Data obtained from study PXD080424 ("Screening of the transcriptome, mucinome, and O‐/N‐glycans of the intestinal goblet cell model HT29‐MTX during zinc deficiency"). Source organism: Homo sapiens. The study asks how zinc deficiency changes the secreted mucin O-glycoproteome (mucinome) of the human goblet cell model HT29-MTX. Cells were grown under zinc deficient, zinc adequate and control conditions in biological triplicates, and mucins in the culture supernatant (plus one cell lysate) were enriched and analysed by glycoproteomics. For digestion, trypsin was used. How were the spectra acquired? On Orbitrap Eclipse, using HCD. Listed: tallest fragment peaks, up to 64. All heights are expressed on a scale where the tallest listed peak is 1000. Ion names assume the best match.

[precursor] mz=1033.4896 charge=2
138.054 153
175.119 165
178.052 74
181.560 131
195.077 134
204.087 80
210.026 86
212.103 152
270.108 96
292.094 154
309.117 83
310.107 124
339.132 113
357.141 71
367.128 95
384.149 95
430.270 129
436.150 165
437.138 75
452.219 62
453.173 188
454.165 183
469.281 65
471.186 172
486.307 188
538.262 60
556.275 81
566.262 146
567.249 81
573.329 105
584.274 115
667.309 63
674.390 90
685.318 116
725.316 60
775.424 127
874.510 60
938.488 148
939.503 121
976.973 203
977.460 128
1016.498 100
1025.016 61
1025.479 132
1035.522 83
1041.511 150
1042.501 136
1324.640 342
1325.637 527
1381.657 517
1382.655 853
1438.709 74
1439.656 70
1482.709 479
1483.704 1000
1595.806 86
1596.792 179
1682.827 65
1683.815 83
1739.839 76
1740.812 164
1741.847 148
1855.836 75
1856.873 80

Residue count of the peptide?
The peptide is 19 residues long.

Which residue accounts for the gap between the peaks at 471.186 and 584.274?
The observed gap, 113.088, agrees with the residue mass of leucine or isoleucine (L/I), 113.084.

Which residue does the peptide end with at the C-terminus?
Arginine (R).

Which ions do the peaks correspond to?
175.119 y1 +R; 486.307 y4 +PTL; 573.329 y5 +S; 674.390 y6 +T; 775.424 y7 +T; 938.488 y8 +Y; 1041.511 y9 +C; 1324.640 y11 +PW; 1381.657 y12 +G; 1482.709 y13 +T; 1595.806 y14 +I; 1682.827 y15 +S; 1739.839 y16 +G; 212.103 b2 +NP; 384.149 b4 +DG; 471.186 b5 +S; 584.274 b6 +I; 685.318 b7 +T; 1025.479 b10 +GPW; 469.281 y4-NH3; 195.077 b2-NH3; 309.117 b3-H2O; 310.107 b3-NH3; 367.128 b4-NH3; 453.173 b5-H2O; 454.165 b5-NH3; 566.262 b6-H2O; 567.249 b6-NH3; 667.309 b7-H2O; 725.316 b8-NH3; 556.275 a6; 270.108 internal PDG; 357.141 internal PDGS; 1325.637 y11 13C; 1382.655 y12 13C

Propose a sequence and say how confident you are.
NPDGSITGPWCYTTSPTLR
Estimated probability: 99%
Not ruled out: -